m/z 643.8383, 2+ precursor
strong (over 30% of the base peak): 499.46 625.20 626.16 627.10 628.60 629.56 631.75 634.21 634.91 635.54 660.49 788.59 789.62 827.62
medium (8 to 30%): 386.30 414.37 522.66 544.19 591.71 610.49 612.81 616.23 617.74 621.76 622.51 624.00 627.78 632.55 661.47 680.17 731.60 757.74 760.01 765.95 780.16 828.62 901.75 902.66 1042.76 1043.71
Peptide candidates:
#1 ISNALGAGEANAAK (probable)
PTMs: none; Monoisotopic mass: 1285.6626 Da; Bonds covered: 5 of 13; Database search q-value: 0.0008; Protein: Protein DETOXIFICATION (SELMODRAFT_148678, D8RNR0); Measured neutral mass: 1285.662 Da
Peak labels:
mz,ion
660.49,y7
731.60,y8
788.59,y9
901.75,y10
544.19,y12²⁺
386.30,b4
499.46,b5
610.49,b7-NH3
634.91,precursor-H2O²⁺
661.47,y7 13C
789.62,y9 13C
902.66,y10 13C

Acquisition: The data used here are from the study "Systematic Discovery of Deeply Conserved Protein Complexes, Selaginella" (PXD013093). Sample source (organism): Selaginella moellendorffii. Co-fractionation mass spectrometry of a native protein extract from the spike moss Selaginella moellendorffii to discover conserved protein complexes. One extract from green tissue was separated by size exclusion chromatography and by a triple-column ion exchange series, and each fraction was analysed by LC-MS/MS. Sample details: run type: fraction series; material: green tissue; extract: native protein extract, size exclusion chromatography; fraction: SEC fraction 04. The proteins underwent trypsin digestion. Analysis was carried out on Orbitrap Fusion Lumos. Low-resolution MS/MS; allow 0.5 m/z on fragment masses.